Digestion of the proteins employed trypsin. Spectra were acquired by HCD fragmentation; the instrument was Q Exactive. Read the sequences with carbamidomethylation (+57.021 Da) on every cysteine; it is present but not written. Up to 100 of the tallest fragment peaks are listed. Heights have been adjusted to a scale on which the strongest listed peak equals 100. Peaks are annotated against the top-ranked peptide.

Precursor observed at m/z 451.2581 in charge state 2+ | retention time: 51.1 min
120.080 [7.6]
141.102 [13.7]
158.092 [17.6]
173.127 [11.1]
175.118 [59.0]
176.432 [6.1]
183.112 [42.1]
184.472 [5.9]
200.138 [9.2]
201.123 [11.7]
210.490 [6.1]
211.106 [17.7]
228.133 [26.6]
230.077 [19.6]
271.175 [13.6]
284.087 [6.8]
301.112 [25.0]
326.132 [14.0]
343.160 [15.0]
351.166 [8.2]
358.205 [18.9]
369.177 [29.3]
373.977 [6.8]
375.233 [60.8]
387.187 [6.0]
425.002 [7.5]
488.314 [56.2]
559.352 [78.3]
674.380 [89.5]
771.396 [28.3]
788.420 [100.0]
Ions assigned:
ion	m/z
y1	175.118
y3	375.233
y4	488.314
y5	559.352
y6	674.380
y7	788.420
b2	228.133
b3	343.160
y1-NH3	158.092
y2-NH3	271.175
y3-NH3	358.205
y7-NH3	771.396
b2-NH3	211.106
b3-NH3	326.132
a2	200.138
internal LS-CO	173.127
internal LS-H2O	183.112
internal LS	201.123
internal ND	230.077
internal NDA	301.112
internal DALS	387.187
Putative IDs:
1) INDALSLR, 0.95
Modifications: none | Elemental formula: C38H68N12O13 | Precursor error: -1.4 ppm | Intensity explained: 88% | Backbone bonds with an ion: 6 of 7 | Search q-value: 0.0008 | Neutral mass: 900.502 Da